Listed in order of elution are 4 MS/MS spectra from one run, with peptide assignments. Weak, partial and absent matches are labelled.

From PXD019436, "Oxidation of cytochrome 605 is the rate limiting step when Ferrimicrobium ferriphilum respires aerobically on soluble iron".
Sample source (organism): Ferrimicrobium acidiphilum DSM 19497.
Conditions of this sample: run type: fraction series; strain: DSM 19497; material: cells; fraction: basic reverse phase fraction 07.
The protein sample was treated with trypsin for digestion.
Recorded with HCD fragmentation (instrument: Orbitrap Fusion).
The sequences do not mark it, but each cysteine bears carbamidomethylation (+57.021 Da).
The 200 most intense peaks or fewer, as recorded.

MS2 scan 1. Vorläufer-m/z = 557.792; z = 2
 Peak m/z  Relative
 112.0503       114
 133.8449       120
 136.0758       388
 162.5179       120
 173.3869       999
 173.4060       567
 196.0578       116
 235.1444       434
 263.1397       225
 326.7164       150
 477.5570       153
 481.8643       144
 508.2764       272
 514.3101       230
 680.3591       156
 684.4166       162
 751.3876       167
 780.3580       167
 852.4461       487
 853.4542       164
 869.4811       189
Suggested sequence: VYTATAPYTK - 90%
Modified residues: none | Molecular formula: C52H79N11O16 | Order not shown by the fragments: V1-Y2, T5-A6, P7-K10
Marked peaks:
ion	m/z
Imm-Y	136.08
a2	235.14
b2	263.14
y4	508.28
y6	680.36
y7	751.39
y8	852.45
y8 iso1	853.45

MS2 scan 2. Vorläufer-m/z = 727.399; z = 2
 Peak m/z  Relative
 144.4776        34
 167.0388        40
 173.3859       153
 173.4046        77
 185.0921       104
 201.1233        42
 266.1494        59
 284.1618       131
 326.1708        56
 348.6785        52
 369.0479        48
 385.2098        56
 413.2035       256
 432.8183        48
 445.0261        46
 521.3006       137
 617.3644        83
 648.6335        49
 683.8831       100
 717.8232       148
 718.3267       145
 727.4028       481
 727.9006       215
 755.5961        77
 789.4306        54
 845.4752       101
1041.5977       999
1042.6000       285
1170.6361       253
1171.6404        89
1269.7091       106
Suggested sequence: SPVEPVDIVETLR - 99%
Modified residues: none | Molecular formula: C64H108N16O22 | Protein's organism: Ferrimicrobium acidiphilum | Order not shown by the fragments: P5-V6, D7-I8, V9-R13
Marked peaks:
ion	m/z
b2	185.09
b3-H2O	266.15
b3	284.16
internal-PVE	326.17
a4	385.21
b4	413.20
y9++	521.30
y5	617.36
y12++	683.88
precursor++	727.40
precursor++ iso1	727.90
y7	845.48
y9	1041.60
y9 iso1	1042.60
y10	1170.64
y10 iso1	1171.64
y11	1269.71

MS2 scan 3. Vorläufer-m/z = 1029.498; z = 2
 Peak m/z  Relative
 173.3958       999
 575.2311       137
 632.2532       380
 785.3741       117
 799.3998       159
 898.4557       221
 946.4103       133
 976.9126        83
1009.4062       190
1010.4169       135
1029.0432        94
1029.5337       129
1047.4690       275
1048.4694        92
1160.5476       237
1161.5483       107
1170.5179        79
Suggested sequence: LALEDADAVITSGGLGPTQDD - 90%
Modified residues: none | Molecular formula: C86H140N22O36 | Protein's organism: Ferrimicrobium acidiphilum | Order not shown by the fragments: L1-V9, S12-L15, P17-D21
Marked peaks:
ion	m/z
y5	575.23
y6	632.25
b9	898.46
y10	946.41
y11	1047.47
y11 iso1	1048.47
y12	1160.55
y12 iso1	1161.55

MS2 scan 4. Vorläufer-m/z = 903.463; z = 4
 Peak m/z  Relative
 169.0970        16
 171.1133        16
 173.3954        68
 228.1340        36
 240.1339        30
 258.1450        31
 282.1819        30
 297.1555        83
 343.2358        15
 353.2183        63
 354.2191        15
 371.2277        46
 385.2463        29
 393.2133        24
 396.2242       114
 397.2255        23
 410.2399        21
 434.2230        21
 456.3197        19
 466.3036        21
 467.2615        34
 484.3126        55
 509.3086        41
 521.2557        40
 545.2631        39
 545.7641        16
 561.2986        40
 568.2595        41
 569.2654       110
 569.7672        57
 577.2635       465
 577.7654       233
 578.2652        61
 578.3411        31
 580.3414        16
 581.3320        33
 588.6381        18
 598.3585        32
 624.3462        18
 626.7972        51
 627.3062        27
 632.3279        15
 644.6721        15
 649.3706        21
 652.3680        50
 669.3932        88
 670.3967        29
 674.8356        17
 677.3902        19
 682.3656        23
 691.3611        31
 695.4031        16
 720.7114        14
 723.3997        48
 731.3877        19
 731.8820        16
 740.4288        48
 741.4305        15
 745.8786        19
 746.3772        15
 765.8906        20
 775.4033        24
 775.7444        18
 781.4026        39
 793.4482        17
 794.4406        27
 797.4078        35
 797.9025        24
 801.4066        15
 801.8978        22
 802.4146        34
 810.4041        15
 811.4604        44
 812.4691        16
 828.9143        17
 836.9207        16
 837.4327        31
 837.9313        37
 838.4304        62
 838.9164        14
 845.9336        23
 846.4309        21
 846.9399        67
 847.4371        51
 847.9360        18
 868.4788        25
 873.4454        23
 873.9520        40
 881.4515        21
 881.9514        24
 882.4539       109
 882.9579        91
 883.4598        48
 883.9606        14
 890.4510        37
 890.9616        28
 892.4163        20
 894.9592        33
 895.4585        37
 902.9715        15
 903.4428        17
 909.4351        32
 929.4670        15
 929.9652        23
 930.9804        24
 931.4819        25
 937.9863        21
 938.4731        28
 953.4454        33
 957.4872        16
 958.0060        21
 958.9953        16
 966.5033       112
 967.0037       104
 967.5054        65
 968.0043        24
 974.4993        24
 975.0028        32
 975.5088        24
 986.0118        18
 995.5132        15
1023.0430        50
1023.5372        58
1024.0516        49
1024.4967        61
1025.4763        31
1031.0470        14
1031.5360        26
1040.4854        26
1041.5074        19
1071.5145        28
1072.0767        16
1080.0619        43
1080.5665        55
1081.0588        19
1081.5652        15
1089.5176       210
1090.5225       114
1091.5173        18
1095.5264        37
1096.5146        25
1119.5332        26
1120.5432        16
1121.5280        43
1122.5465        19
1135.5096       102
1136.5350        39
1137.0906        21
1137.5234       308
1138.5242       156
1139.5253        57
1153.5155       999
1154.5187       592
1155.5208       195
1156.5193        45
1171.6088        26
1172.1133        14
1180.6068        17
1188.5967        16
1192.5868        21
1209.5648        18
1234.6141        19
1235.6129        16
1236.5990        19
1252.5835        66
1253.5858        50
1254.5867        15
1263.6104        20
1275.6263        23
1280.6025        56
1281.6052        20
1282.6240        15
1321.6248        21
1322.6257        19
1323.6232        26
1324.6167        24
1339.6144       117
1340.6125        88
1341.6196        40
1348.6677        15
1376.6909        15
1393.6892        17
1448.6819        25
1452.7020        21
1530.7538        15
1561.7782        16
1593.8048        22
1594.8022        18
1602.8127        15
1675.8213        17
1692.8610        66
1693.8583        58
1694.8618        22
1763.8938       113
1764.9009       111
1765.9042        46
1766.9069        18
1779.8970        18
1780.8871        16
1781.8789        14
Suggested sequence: ELAADLGRPPTEDEIAVASNLSHSQLADVRHAAR as its M+1 isotope - 35% or ELAADLGRPPTEDEIAVASN(deam)LSHSQLADVRHAAR - 15% or ELAADLGRPPTEDEIAVASNLSHSQ(deam)LADVRHAAR - 10%
Marked peaks, taking the likeliest candidate:
ion	m/z
b11++	561.30
y18+++	644.67
b13-NH3++	674.84
y15++	837.93
y15++ iso1	838.43
y16++	881.45
y16++ iso1	881.95
b27+++	929.47
y18-H2O++	957.49
y18-NH3++	958.01
y18++	966.50
y18++ iso1	967.00
y18++ iso2	967.51
y18++ iso3	968.00
y22-H2O++	1171.61
y22-H2O++ iso1	1172.11
y22++	1180.61
y23-NH3++	1236.60
b27++	1393.69
y32-NH3++	1675.82